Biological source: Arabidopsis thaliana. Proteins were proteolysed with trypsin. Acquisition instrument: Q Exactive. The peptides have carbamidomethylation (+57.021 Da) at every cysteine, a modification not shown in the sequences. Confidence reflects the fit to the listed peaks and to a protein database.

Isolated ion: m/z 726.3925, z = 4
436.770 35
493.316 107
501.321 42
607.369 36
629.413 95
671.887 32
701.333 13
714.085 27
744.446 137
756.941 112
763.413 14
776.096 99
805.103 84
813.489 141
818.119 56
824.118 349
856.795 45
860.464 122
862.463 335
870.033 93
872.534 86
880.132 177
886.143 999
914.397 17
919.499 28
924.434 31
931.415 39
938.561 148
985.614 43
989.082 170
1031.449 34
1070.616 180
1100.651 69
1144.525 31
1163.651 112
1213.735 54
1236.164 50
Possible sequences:
1. FVADGSGEYTHLLGLELDLKDKGLGVR: 0.99
Molecular formula: C130H208N34O41
Calculated monoisotopic mass: 2901.5236 Da
Precursor mass error: +5.9 ppm
Share of listed intensity explained: 84%
Order not fixed by the main ion series: F1-V2, G7-E8, G14-L15, G23-R27
Interpreted peaks:
436.770 35 y8++
493.316 107 y9++
501.321 42 y5
607.369 36 y11++
629.413 95 y6
671.887 32 y12++
701.333 13 ?
714.085 27 y19+++
744.446 137 y7
756.941 112 y14++
763.413 14 ?
776.096 99 y21+++
805.103 84 y22+++
813.489 141 y15++
818.119 56 ?
824.118 349 y23+++
856.795 45 ?
860.464 122 ?
862.463 335 y24+++
870.033 93 y16++
872.534 86 y8
880.132 177 ?
886.143 999 y25+++
914.397 17 ?
919.499 28 ?
924.434 31 ?
931.415 39 ?
938.561 148 y17++
985.614 43 y9
989.082 170 y18++
1031.449 34 ?
1070.616 180 y19++
1100.651 69 y10
1144.525 31 ?
1163.651 112 y21++
1213.735 54 y11
1236.164 50 ?